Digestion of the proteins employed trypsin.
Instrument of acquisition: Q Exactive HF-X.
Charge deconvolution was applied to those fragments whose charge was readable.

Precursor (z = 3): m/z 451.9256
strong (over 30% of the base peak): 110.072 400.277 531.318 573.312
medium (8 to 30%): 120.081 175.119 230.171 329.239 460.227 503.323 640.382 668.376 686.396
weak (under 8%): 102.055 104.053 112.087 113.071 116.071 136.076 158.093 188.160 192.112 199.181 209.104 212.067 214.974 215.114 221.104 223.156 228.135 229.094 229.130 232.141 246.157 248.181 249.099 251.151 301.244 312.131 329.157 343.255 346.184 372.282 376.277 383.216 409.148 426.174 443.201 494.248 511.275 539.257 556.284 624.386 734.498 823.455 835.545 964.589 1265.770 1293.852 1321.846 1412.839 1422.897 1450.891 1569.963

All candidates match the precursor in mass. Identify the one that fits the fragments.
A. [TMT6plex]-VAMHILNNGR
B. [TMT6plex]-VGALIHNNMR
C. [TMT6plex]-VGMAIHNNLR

Pick A, [TMT6plex]-VAMHILNNGR. Matched fragment ions of the b and y series: 11 for A, 2 for B and 2 for C.

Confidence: near certain
Annotated peaks: [(104.053, "imm(M)"), (110.072, "imm(H)"), (112.087, "imm(R-NH3)"), (158.093, "y1-NH3"), (175.119, "y1"), (215.114, "y2-NH3"), (223.156, "HI-CO internal"), (228.135, "LN internal"), (229.094, "NN internal"), (230.171, "cleaved tag"), (232.141, "y2"), (251.151, "HI internal"), (301.244, "a1"), (329.157, "y3-NH3"), (329.239, "b1"), (346.184, "y3"), (372.282, "a2"), (400.277, "b2"), (443.201, "y4-NH3"), (460.227, "y4"), (503.323, "a3"), (531.318, "b3"), (556.284, "y5-NH3"), (573.312, "y5"), (640.382, "a4"), (668.376, "b4"), (686.396, "y6"), (823.455, "y7")]